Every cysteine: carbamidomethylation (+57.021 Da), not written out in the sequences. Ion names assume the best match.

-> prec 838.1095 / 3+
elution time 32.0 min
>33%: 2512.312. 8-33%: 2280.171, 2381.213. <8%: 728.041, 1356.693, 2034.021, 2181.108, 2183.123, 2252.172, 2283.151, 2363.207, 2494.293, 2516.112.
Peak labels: 2034.021 (b17) | 2181.108 (b18 +F) | 2280.171 (b19 +V) | 2381.213 (b20 +T) | 2363.207 (b20-H2O) | 2252.172 (a19) | 2512.312 (prec)
Candidate sequences:
- KKKYEDEINKRTAAENDFVTL - 60%

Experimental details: Organism of origin: Arabidopsis thaliana. Protease used: chymotrypsin.